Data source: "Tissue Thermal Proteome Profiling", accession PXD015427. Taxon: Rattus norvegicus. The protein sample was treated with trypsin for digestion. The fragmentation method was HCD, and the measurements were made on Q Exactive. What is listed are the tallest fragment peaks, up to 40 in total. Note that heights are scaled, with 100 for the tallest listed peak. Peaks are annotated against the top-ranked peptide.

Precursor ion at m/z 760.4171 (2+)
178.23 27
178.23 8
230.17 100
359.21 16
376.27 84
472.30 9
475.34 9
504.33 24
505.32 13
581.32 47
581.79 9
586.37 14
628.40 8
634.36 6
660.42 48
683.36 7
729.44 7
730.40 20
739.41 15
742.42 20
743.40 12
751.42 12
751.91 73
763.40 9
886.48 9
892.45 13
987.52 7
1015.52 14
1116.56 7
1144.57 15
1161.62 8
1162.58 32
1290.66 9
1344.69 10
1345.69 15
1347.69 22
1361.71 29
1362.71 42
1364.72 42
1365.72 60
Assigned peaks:
y1 376.27
y2 505.32
y3 634.36
y4 763.40
y5 892.45
y7 1161.62
y7 2+ 581.32
b1 359.21
b2 472.30
b3 628.40
b5 886.48
b6 1015.52
b7 1144.57
a6 987.52
a7 1116.56
prec-H2O 2+ 751.42
prec-NH3 2+ 751.91
whole tag 230.17
Shortlist:
1. [TMT6plex]-ELREEEEK[TMT6plex] (90%)
Calculated monoisotopic mass: 1518.8295 Da
Error: -6.5 ppm
Explained intensity: 48%
Cleavages seen: 7 of 7
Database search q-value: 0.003
Protein match: Zinc finger matrin-type protein 2 (Zmat2, A6J341)
Location: 148-155
Precursor neutral mass: 1518.820 Da